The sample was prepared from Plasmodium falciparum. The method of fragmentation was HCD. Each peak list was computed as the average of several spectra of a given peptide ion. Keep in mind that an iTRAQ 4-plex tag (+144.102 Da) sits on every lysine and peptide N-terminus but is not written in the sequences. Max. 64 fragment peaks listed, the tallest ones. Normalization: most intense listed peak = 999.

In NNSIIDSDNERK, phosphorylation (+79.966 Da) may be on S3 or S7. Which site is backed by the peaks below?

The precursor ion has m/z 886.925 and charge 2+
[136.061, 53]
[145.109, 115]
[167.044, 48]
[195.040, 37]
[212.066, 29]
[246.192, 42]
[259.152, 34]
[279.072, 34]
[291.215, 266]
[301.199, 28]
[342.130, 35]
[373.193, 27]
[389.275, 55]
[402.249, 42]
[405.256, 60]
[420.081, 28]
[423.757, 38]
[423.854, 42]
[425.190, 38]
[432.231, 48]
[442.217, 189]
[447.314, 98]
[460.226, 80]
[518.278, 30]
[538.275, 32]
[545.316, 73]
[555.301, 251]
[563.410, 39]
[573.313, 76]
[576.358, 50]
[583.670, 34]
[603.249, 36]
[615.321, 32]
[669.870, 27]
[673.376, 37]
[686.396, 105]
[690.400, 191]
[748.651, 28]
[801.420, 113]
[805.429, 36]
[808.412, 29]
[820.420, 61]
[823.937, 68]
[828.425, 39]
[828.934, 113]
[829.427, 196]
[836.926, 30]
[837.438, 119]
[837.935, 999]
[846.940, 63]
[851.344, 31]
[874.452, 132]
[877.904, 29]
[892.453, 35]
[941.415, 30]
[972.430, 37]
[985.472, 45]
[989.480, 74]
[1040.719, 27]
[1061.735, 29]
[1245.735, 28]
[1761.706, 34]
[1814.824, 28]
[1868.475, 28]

So it is S7: NNSIIDS(+79.97)DNERK. Take b3 at 460.226, b5 at 686.396 and b6 at 801.420: this evidence fits S7 and not S3.

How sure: 99%
Peak labels: [(837.935, "prec-H3PO4^2+"), (291.215, "y1"), (555.301, "b4-H2O"), (690.400, "y4"), (442.217, "b3-H2O"), (874.452, "y6-H3PO4"), (145.109, "whole tag"), (801.420, "b6"), (686.396, "b5"), (447.314, "y2"), (460.226, "b3"), (573.313, "b4"), (989.480, "y7-H3PO4"), (545.316, "a4"), (576.358, "y3"), (432.231, "a3"), (985.472, "b8-H3PO4"), (673.376, "y4-NH3"), (972.430, "y6"), (805.429, "y5"), (259.152, "b1"), (373.193, "b2")]